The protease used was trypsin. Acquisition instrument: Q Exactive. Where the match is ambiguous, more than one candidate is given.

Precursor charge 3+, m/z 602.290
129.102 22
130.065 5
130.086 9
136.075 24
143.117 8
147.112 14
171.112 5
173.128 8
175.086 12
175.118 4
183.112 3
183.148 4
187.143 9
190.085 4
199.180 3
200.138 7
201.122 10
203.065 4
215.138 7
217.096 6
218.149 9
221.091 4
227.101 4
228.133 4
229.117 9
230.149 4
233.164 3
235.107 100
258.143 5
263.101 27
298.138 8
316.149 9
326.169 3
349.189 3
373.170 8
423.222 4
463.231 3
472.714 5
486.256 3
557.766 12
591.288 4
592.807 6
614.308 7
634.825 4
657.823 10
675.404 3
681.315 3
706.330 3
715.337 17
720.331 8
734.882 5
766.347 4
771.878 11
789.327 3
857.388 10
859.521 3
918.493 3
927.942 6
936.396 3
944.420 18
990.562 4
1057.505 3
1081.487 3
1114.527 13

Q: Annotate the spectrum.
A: 147.112 = y1 +K | 218.149 = y2 +A | 349.189 = y3 +M | 463.231 = y4 +N | 591.288 = y5 +Q | 720.331 = y6 +E | 857.388 = y7 +H | 944.420 = y8 +S | 472.714 = y8(2+) | 1057.505 = y9 +L | 1114.527 = y10 +G | 557.766 = y10(2+) | 614.308 = y11(2+) +L | 657.823 = y12(2+) +S | 715.337 = y13(2+) +D | 771.878 = y14(2+) +I | 263.101 = b2 +DF | 129.102 = y1-H2O | 130.086 = y1-NH3 | 200.138 = y2-H2O | 201.122 = y2-NH3 | 706.330 = y13-H2O(2+) | 235.107 = a2 | 143.117 = internal LG-CO | 171.112 = internal LG | 203.065 = internal DS | 229.117 = internal ID | 258.143 = internal SLG | 298.138 = internal IDS-H2O | 316.149 = internal IDS | 373.170 = internal DSLG

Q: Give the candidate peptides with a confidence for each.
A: {"DFIDSLGLSHEQNMAK": 0.99}

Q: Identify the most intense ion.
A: That peak, m/z 235.107, is a2: the first 2 residues (DF), charge 1+, minus CO.

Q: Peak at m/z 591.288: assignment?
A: At m/z 591.288 the ion is y5, which denotes the last 5 residues (QNMAK), charge 1+.

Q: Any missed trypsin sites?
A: Missed sites: 0.

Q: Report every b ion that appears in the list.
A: b2.